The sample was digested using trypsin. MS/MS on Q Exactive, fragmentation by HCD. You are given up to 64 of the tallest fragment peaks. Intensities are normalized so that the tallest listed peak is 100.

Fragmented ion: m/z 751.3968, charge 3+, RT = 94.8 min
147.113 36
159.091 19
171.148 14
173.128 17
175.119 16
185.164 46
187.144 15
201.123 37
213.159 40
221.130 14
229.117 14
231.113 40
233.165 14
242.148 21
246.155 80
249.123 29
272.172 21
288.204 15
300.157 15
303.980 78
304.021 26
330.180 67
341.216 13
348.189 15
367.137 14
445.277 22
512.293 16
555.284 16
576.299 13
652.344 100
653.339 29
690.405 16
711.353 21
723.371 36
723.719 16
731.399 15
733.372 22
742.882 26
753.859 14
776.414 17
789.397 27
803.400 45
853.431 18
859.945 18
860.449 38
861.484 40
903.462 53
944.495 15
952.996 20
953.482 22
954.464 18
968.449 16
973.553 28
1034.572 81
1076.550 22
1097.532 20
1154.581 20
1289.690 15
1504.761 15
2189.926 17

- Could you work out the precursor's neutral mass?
  Using (m/z − 1.00728) × 3, the mass is 2251.169 Da.

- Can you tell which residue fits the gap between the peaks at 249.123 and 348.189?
  gap=99.066; residue=valine (V); residue mass=99.068

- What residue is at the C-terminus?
  Arginine (R).

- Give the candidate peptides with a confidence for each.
  FTVVSITPSSLSLMHPPPDAR - firm

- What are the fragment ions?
  175.119 y1
221.130 a2
231.113 b2-H2O
246.155 y2
249.123 b2
330.180 b3-H2O
348.189 b3
555.284 y5
652.344 y6
789.397 y7
803.400 y15++
859.945 y16++
903.462 y17++
944.495 y18-NH3++
952.996 y18++
1504.761 y14

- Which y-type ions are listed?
  y1, y2, y5, y6, y7, y14, y15, y16, y17 and y18.

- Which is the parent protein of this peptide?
  Alpha-mannosidase (MAN2A1, F1N7T2), residues 1105 to 1125.

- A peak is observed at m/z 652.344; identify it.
  m/z 652.344 is identified as y6, representing the last 6 residues (PPPDAR), charge 1+.

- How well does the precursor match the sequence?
  +0.7 ppm, based on a calculated m/z of 751.3963.